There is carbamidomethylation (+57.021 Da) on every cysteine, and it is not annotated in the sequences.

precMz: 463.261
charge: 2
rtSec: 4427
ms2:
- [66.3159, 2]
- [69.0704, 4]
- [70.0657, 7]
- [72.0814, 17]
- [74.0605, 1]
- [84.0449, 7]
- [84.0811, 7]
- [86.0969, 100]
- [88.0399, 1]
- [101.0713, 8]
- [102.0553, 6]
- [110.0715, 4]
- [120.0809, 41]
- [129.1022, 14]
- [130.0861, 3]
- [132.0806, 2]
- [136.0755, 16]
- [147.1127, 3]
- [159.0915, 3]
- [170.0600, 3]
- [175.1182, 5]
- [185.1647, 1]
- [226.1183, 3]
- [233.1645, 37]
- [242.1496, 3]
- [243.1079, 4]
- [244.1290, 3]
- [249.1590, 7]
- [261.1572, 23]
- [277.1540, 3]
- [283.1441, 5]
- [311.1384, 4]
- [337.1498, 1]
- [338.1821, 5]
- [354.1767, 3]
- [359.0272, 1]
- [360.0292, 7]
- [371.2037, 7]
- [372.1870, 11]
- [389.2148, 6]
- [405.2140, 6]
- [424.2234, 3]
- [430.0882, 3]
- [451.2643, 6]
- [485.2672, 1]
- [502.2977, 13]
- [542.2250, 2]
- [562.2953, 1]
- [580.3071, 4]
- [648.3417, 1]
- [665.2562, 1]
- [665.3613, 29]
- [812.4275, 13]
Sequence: LFYLQNK, tentative; else IFYLQNK, tentative
Peaks accounted for (first sequence): 147.11 is y1, 389.21 is y3, 502.30 is y4, 812.43 is y6, 261.16 is b2, 424.22 is b3, 665.36 is b5, 129.10 is y1-H2O, 130.09 is y1-NH3, 244.13 is y2-NH3, 371.20 is y3-H2O, 372.19 is y3-NH3, 485.27 is y4-NH3, 648.34 is b5-NH3, 233.16 is a2, 242.15 is int LQ, 243.11 is int QN, 249.16 is int YL-CO, 277.15 is int YL, 283.14 is int FY-CO, 311.14 is int FY, 405.21 is int YLQ, 84.04 is immonium Q-NH3, 84.08 is immonium K-NH3, 86.10 is immonium L/I, 101.07 is immonium Q, 120.08 is immonium F, 136.08 is immonium Y

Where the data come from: Proteins were subjected to digestion with trypsin. Instrument = Q Exactive Plus.